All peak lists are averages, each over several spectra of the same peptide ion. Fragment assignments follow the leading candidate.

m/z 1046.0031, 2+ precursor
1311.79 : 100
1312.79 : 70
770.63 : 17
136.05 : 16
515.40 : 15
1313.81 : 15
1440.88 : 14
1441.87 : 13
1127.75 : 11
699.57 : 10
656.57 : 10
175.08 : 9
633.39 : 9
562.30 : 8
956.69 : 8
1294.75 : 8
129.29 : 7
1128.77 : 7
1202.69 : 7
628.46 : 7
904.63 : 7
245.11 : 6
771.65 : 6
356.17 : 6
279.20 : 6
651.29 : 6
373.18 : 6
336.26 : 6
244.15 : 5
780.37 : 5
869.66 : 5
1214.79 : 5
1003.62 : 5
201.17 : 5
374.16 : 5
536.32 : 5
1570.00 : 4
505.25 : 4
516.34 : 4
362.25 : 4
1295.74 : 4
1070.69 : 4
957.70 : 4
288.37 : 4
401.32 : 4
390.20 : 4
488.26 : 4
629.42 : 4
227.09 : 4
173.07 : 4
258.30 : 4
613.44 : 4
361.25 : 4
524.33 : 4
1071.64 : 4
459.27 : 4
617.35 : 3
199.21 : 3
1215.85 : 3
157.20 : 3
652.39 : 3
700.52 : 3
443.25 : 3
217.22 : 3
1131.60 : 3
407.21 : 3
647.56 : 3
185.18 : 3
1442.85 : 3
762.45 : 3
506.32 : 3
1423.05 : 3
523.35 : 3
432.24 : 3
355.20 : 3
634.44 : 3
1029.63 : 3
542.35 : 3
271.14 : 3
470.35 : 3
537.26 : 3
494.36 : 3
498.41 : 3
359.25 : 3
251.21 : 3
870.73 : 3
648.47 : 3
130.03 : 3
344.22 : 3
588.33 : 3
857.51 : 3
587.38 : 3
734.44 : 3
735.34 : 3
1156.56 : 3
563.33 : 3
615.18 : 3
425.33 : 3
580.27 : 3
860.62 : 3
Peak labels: y(13) = 1311.79; y(13) M+1 = 1312.79; y(7) = 770.63; Y immonium = 136.05; y(4) = 515.40; y(14) = 1440.88; y(14) M+1 = 1441.87; y(11) = 1127.75; y(6) = 699.57; y(13)^2 = 656.57; y(1) = 175.08; b(6)-H2O = 633.39; b(5)-H2O = 562.30; y(9) = 956.69; y(13)-NH3 = 1294.75; y(11) M+1 = 1128.77; y(5) = 628.46; b(2) = 245.11; y(7) M+1 = 771.65; b(6) = 651.29; b(7) = 780.37; y(8) = 869.66; y(12) = 1214.79; b(4)-H2O = 505.25; y(4) M+1 = 516.34; y(13)-NH3 M+1 = 1295.74; y(10) = 1070.69; y(9) M+1 = 957.70; y(2) = 288.37; y(3) = 401.32; b(3)-H2O = 390.20; b(2)-H2O = 227.09; y(12) M+1 = 1215.85; y(1)-H2O = 157.20; b(6) M+1 = 652.39; y(6) M+1 = 700.52; a(2) = 217.22; b(4) = 523.35; b(6)-H2O M+1 = 634.44; y(4)-NH3 = 498.41; y(8) M+1 = 870.73; b(5)-H2O M+1 = 563.33; b(5) = 580.27
Proposed sequence: EDYDGAEPSGNSVAAINLIR
Confidence: 99%
Alternatives: none close
Modifications: none; Calculated monoisotopic mass: 2089.9916 Da; Matched intensity: 66%; Backbone bonds with an ion: 17 of 19; Stretches of unproven order: E1-D2, Y3-D4

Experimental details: Species sampled: Zea mays. The experiment used HCD for fragmentation. MS2 resolution: low (0.5 m/z tolerance).